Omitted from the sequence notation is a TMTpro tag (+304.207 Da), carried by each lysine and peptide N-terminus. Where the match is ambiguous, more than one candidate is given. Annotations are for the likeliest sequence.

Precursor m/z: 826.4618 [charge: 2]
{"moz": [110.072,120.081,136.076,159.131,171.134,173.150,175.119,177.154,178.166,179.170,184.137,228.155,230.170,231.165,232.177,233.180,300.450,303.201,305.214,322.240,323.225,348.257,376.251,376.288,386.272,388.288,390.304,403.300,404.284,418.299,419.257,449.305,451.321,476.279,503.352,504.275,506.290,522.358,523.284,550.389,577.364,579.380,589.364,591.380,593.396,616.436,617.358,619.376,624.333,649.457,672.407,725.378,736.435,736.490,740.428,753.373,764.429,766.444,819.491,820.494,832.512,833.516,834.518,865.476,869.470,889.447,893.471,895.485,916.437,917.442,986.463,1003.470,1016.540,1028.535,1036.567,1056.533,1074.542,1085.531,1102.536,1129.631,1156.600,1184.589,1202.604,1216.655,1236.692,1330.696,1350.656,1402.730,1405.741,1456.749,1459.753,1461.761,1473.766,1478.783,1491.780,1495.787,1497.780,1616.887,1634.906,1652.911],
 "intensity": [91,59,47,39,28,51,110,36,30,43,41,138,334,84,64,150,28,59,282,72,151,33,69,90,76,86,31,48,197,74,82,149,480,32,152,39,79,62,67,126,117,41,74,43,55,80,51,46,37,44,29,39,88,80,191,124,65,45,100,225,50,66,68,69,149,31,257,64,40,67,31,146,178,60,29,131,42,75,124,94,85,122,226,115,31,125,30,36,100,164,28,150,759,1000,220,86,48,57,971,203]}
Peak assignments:
mz,ion
451.321,y1
305.214,cleaved tag
1003.470,b5
550.389,y2
1102.536,b6
753.373,b3
736.490,y4
506.290,y6-NH3 2+
523.284,b1
136.076,Imm-Y
649.457,y3
1074.542,a6
916.437,b4
725.378,a3
624.333,b2
Peptide: W[Dioxidation]TEYSVVK
Confidence in the match: uncertain
Not ruled out: none close

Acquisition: The analysed material came from Homo sapiens. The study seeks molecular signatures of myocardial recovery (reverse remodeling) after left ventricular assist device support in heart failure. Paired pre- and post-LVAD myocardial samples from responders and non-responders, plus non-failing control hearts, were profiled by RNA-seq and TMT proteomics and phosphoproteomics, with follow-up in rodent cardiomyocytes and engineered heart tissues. For digestion, trypsin was used. The instrument used was Q Exactive HF-X. The peak lists were processed by MaxQuant, which moves fragments of known charge to their 1+ m/z.